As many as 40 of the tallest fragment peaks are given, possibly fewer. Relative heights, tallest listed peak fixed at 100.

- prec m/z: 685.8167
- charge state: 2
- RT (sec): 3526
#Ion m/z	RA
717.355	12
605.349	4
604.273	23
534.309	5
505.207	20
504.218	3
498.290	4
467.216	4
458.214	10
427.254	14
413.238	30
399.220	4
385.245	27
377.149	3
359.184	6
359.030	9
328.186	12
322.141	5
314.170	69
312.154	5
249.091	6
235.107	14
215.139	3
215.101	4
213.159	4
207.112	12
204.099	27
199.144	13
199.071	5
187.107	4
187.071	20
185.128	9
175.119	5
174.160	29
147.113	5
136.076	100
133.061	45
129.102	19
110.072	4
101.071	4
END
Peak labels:
133.061  y1 +N
204.099  y2 +A
249.091  b2 +TM[Oxidation]
377.149  b3 +Q
505.207  b4 +Q
604.273  b5 +V
717.355  b6 +L
187.071  y2-NH3
207.112  internal-AY-CO
213.159  internal-VL
235.107  internal-AY
322.141  internal-SAY
101.071  Imm-Q
136.076  Imm-Y
Rank 1: TM[Oxidation]QQVLESAYAN, probability 99%
Modifications: oxidation on M2; Precursor mass error: +0.3 ppm; Intensity explained: 49%; Backbone bonds with an ion: 7 of 11; Order not shown by the fragments: T1-M2, E7-Y10

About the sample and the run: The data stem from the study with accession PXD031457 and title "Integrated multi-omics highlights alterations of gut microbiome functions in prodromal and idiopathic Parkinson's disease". Digested with trypsin. Spectra from Q Exactive HF.